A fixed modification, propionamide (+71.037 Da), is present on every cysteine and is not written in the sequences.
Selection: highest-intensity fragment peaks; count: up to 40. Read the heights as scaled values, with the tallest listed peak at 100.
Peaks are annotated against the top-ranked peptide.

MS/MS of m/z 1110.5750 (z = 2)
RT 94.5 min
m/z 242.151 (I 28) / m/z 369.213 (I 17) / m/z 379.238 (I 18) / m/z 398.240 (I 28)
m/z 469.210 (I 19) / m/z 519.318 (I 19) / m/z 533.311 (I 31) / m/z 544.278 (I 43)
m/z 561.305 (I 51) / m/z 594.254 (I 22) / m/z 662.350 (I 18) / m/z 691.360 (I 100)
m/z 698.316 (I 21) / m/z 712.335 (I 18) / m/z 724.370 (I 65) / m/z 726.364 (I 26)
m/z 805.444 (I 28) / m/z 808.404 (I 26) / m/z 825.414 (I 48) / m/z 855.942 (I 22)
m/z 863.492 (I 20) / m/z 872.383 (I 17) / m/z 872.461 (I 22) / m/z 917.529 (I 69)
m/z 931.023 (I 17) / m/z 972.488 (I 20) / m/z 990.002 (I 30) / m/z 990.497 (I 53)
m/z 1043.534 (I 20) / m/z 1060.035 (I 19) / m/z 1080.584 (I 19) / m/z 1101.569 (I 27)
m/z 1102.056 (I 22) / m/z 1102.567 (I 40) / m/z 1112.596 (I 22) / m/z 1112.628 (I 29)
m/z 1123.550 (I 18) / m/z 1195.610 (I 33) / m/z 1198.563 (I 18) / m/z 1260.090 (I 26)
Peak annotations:
ion	m/z
y5	519.318
y7 +GD	691.360
y9 +II	917.529
y10 +Y	1080.584
y11 +D	1195.610
y18^2	990.002
b2 +IQ	242.151
b4 +VG	398.240
b5 +Y	561.305
b6 +Y	724.370
b7 +T	825.414
b5-17	544.278
b7-17	808.404
b10-17	1123.550
a5	533.311
precursor-18^2	1101.569
precursor-17^2	1102.056
y18^2+i	990.497
precursor-17^2+i	1102.567
Plausible peptides:
1) IQVGYYTSLDYIIGDTGITK (secure)
Modifications: none; Calculated monoisotopic mass: 2219.1362 Da; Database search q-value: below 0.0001

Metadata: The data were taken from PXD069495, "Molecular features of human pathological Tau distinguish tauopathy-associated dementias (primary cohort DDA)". The sample was prepared from Homo sapiens. The peptides come from proteins digested with trypsin. For these measurements the instrument was timsTOF Pro.